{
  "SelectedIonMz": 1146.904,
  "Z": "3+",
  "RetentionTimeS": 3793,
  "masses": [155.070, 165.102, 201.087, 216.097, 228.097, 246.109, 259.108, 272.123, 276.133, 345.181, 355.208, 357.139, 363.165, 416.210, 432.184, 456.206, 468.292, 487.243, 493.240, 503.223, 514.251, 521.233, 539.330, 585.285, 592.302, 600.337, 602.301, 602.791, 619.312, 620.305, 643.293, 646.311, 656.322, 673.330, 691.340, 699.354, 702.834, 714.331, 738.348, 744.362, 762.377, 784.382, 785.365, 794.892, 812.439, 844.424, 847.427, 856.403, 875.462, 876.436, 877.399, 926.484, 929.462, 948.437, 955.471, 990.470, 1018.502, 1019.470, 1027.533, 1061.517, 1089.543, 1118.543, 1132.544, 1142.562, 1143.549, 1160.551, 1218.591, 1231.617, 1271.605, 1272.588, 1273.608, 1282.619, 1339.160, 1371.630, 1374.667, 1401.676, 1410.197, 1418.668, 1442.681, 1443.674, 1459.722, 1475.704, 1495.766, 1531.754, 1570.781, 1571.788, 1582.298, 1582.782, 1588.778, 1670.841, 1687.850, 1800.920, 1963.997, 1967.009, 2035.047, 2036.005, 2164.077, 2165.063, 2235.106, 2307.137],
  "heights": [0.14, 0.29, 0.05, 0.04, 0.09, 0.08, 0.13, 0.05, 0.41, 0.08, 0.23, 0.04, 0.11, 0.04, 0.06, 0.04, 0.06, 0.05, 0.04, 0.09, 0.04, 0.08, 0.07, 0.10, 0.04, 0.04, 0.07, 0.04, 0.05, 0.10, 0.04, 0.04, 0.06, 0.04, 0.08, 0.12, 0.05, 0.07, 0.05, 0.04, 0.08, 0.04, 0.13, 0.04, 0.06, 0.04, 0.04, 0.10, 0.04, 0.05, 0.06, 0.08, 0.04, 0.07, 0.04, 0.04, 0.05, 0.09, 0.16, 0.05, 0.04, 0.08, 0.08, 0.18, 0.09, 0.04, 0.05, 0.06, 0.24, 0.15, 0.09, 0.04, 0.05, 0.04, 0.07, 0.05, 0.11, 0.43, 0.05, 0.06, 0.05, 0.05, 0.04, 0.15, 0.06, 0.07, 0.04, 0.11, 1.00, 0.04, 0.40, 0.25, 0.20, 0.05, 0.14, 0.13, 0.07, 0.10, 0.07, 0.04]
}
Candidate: unassigned
Neutral mass: 3437.690 Da

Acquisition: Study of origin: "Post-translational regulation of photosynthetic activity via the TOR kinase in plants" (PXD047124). The sample analysed here came from Nicotiana benthamiana. Sample conditions: material: leaf; treatment: AZD-8055 (TOR inhibitor); dose: 10 µM. Digestion enzyme: trypsin. Fragmentation was carried out by HCD, with Q Exactive as the instrument.